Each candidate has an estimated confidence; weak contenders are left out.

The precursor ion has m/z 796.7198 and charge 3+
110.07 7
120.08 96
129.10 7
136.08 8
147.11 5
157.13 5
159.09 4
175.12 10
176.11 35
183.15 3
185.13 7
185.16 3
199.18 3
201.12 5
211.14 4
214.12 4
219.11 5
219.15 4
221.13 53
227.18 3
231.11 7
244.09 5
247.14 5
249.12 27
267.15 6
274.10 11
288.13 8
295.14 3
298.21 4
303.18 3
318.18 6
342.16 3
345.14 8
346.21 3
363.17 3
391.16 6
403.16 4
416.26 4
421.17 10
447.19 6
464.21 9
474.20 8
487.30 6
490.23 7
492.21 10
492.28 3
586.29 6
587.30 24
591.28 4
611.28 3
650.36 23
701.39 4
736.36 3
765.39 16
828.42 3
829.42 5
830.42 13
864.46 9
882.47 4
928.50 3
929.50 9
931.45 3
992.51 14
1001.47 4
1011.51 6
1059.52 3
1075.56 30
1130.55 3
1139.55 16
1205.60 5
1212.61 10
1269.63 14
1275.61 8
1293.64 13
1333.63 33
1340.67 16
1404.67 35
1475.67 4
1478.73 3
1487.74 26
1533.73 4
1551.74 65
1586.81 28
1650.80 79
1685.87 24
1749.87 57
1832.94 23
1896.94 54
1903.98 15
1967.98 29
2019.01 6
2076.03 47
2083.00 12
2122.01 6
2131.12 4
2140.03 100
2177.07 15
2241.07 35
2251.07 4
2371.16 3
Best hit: FTGDAFVVFAGHM[+15.9949]QVDYALQR
Est. probability: 99%
Observed mass: 2387.138 Da; Stretches of unproven order: G11-H12
Annotated peaks:
110.07 → imm(H)
120.08 → imm(F)
136.08 → imm(Y)
157.13 → int(AL-CO)
175.12 → y1
185.13 → int(AL)
219.11 → int(AF)
219.15 → int(FV-CO)
221.13 → a2
231.11 → b2-H2O
244.09 → int(GDA)
247.14 → int(FV)
249.12 → b2
274.10 → int(TGD)
288.13 → b3-H2O
303.18 → y2
318.18 → int(AFV)
345.14 → int(TGDA)
346.21 → int(FVV)
391.16 → int(GDAF)
403.16 → b4-H2O
416.26 → y3
421.17 → b4
464.21 → a5
474.20 → b5-H2O
487.30 → y4
492.21 → b5
650.36 → y5
765.39 → y6
864.46 → y7
992.51 → y8
1075.56 → y9-CH4SO
1139.55 → y9
1212.61 → y10-CH4SO
1269.63 → y11-CH4SO
1333.63 → y11
1340.67 → y12-CH4SO
1404.67 → y12
1487.74 → y13-CH4SO
1533.73 → y13-H2O
1551.74 → y13
1586.81 → y14-CH4SO
1650.80 → y14
1685.87 → y15-CH4SO
1749.87 → y15
1832.94 → y16-CH4SO
1896.94 → y16
1903.98 → y17-CH4SO
1967.98 → y17
2019.01 → y18-CH4SO
2076.03 → y19-CH4SO
2083.00 → y18
2122.01 → y19-H2O
2140.03 → y19
2177.07 → y20-CH4SO
2241.07 → y20

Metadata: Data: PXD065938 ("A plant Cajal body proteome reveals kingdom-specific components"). Species: Nicotiana benthamiana. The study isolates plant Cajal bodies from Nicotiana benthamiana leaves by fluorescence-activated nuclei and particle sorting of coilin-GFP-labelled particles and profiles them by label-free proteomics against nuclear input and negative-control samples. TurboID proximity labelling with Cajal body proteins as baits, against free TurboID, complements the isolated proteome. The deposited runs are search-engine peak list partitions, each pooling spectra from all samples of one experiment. Recorded for this sample: material: leaf nuclear fractions and isolated Cajal bodies; extract: fluorescence-activated sorted nuclei and particles, crosslink reversed; method: label-free, Orbitrap Exploris 480, top20 HCD; pooled peak list. Peptides were generated by digestion with trypsin. Fragments with a clear isotope pattern were recalculated as singly charged ions.